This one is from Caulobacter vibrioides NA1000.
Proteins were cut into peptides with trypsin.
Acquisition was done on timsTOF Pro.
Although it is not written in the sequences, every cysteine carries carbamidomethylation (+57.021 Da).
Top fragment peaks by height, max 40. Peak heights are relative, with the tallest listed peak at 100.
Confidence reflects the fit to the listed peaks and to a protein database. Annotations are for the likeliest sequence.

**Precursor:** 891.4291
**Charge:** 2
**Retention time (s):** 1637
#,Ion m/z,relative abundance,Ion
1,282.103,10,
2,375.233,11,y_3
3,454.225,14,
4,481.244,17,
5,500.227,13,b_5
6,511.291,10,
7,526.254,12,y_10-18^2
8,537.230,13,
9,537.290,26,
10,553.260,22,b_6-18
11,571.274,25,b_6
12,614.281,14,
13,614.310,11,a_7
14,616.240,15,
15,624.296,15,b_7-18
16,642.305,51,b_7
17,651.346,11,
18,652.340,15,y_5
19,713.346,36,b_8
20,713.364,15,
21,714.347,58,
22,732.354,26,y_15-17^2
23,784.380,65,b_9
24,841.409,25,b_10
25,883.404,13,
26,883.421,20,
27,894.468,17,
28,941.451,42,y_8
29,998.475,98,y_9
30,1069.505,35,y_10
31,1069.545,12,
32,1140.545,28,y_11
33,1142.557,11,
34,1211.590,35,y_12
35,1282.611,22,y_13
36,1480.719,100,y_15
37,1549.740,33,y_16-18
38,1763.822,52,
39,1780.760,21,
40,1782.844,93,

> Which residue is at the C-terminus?
Arginine, R.

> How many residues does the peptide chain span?
18 residues.

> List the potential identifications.
VDSPTAAAAGGTMNYVTR
Match confidence: 99%

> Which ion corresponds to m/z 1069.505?
m/z 1069.505 corresponds to y_10, i.e. the last 10 residues (AGGTMNYVTR), charge 1+.

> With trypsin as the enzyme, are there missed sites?
The peptide contains none.

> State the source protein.
TonB-dependent receptor (CCNA_00210, A0A0H3C4Q2), residues 151 to 168.